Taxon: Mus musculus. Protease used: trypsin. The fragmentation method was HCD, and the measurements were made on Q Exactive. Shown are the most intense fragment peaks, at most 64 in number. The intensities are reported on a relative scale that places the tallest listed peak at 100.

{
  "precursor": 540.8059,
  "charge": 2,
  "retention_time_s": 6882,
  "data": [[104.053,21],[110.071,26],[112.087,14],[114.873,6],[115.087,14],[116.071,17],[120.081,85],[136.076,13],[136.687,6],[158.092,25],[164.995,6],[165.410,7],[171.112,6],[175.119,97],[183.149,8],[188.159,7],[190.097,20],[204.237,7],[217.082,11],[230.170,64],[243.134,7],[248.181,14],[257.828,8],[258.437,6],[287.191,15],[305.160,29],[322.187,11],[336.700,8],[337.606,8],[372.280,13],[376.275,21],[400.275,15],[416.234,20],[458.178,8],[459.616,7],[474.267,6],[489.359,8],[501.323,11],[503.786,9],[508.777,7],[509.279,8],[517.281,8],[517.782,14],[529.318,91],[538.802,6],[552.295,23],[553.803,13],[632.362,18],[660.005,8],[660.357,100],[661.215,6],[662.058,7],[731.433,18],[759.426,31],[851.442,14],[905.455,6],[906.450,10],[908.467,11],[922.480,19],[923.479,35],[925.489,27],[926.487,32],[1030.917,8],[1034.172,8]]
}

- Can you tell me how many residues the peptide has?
  7 amino acid residues.

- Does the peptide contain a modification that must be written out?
  Yes. What should be reported: a TMT 6/10/11-plex tag on the N-terminus.

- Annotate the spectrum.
  175.119 [y1 +R] | 322.187 [y2 +F] | 552.295 [y4 +MV] | 287.191 [b1 +[TMT6plex]-G] | 400.275 [b2 +L] | 529.318 [b3 +E] | 660.357 [b4 +M] | 759.426 [b5 +V] | 158.092 [y1-NH3] | 305.160 [y2-NH3] | 372.280 [a2] | 501.323 [a3] | 632.362 [a4] | 731.433 [a5] | 243.134 [int LE] | 104.053 [M immonium] | 112.087 [R-NH3 immonium] | 120.081 [F immonium] | 230.170 [intact tag]

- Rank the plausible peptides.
  [TMT6plex]-GLEMVFR (98%)